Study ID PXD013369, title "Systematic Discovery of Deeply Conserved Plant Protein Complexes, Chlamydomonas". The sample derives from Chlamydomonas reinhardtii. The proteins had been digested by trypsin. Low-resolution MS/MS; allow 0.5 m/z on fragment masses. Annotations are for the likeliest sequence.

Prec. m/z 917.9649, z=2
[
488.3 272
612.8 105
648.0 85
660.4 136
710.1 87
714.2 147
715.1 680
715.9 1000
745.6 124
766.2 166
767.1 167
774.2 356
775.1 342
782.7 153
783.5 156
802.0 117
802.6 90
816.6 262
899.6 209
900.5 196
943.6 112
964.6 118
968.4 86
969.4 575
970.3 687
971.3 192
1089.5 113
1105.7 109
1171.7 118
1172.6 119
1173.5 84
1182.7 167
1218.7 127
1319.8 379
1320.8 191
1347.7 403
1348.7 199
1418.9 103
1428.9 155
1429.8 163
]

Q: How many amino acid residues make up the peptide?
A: Residues: 15.

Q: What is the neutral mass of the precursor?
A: 1833.915 Da, the result of (m/z minus 1.00728) times 2.

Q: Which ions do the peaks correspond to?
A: 488.3 = y4 | 660.4 = y10++ | 710.1 = y11++ | 745.6 = y12++ | 802.0 = y13++ | 964.6 = y8 | 1105.7 = b9 | 1182.7 = y9 | 1218.7 = b10 | 1319.8 = y10 | 1320.8 = y10 isotope | 1347.7 = b11 | 1348.7 = b11 isotope | 1418.9 = y11

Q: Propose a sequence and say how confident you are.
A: {"TMIAVHW(diox)AYLEPMLK": 0.90}